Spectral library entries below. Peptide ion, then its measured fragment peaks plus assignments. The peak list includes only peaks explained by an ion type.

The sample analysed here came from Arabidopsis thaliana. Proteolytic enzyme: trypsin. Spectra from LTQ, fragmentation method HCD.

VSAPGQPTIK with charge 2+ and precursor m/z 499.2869
101.071 <19> (Q immonium)
129.102 <100> (y(1)-H2O)
130.086 <52> (y(1)-NH3)
147.113 <89> (y(1))
159.113 <26> (a(2))
169.097 <76> (b(2)-H2O)
187.107 <71> (b(2))
240.133 <39> (b(3)-H2O)
283.141 <23> (int. PGQ)
370.718 <92> (y(7)++)
458.298 <28> (y(4))
643.377 <19> (y(6))
740.429 <58> (y(7))
811.468 <13> (y(8))
898.500 <13> (y(9))
Confidence: 99%